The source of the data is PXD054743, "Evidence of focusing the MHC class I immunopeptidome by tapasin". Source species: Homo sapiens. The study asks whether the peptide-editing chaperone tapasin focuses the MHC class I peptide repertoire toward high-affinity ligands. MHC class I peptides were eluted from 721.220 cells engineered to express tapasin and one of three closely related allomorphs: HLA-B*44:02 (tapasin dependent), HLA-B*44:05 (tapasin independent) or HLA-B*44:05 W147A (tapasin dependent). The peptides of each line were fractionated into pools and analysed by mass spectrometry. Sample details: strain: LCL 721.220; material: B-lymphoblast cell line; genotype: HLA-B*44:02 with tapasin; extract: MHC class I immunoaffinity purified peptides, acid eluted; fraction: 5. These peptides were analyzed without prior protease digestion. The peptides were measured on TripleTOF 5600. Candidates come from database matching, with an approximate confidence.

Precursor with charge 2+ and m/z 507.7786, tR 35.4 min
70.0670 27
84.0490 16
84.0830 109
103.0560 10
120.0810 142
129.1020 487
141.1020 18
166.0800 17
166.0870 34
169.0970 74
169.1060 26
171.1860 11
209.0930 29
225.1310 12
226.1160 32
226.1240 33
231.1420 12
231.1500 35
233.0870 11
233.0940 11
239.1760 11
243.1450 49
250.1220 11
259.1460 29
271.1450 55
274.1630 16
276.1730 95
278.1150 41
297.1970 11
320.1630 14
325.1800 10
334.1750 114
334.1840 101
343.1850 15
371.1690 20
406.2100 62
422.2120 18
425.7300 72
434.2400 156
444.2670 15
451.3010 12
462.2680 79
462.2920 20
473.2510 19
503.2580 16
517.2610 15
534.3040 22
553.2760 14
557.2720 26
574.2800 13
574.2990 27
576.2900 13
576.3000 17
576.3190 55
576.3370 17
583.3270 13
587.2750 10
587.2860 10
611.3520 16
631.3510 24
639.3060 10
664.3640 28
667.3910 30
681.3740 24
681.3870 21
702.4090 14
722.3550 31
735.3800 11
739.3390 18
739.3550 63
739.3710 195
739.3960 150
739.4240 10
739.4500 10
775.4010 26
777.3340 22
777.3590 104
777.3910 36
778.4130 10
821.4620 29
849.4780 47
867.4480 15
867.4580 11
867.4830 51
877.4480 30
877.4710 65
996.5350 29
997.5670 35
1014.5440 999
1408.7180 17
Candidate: FKYNKPAF [99%]
Mods: none; Theoretical neutral mass: 1013.5335 Da; Share of listed intensity explained: 49%; Bonds covered: 7 of 7; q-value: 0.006; Organism: Homo sapiens
Explained peaks:
imm(P)	70.0670
imm(F)	120.0810
y1	166.0870
b2-NH3	259.1460
b2	276.1730
y3	334.1750
internal-KYN	406.2100
b3-NH3	422.2120
y7-NH3^2	425.7300
y7^2	434.2400
y4	462.2680
internal-KYNK	534.3040
b4	553.2760
y5	576.3190
b5	681.3740
y6-NH3	722.3550
y6	739.3710
b6	778.4130
b7	849.4780
y7	867.4830
precursor	1014.5440